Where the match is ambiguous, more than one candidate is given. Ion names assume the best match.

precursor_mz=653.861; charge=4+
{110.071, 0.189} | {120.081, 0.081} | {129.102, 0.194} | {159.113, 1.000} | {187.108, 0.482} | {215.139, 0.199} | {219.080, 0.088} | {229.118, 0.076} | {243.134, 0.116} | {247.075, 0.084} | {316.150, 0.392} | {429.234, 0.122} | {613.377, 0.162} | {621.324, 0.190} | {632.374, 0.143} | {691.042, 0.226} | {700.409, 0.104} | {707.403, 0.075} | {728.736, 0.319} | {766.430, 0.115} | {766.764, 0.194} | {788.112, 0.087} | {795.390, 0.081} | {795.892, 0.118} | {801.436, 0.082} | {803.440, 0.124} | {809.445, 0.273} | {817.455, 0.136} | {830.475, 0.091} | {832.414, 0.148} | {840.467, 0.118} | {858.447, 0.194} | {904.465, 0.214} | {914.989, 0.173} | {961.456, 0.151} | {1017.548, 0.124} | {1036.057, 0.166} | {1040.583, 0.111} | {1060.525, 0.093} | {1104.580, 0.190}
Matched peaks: 613.377 -> y(5), 700.409 -> y(6), 904.465 -> y(8), 1017.548 -> y(9), 1104.580 -> y(10), 621.324 -> y(11)++, 858.447 -> y(15)++, 914.989 -> y(16)++, 1036.057 -> y(19)++, 691.042 -> y(19)+++, 728.736 -> y(20)+++, 766.430 -> y(21)+++, 809.445 -> y(22)+++, 187.108 -> b(2), 316.150 -> b(3), 429.234 -> b(4), 129.102 -> y(1)-H2O, 840.467 -> y(8)-CH4SO, 1040.583 -> y(10)-CH4SO, 159.113 -> a(2), 215.139 -> int EI-CO, 229.118 -> int VE, 243.134 -> int EI, 110.071 -> Imm-H, 120.081 -> Imm-F, 766.764 -> y(21)+++ 13C
First choice: SVEILGGKIDFVLHSIGM[+15.9949]SPNVRK
P(correct): 0.99
Elemental formula: C116H194N32O34S; Calculated monoisotopic mass: 2611.4156 Da; Matched intensity: 79%; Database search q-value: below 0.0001; Precursor neutral mass: 2611.415 Da

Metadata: The origin of the sample is Prevotella intermedia ATCC 25611 = DSM 20706. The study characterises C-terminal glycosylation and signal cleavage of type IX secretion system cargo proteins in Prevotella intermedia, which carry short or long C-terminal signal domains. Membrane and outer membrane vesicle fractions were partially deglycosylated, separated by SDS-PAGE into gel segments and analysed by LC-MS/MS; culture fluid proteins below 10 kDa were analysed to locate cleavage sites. Sample details: strain: ATCC 25611; medium: brain-heart infusion and tryptic soy broth with hemin, vitamin K and cysteine; time: 24 h growth. The protein sample was treated with trypsin for digestion. Tandem mass spectra were obtained on Orbitrap Fusion Lumos.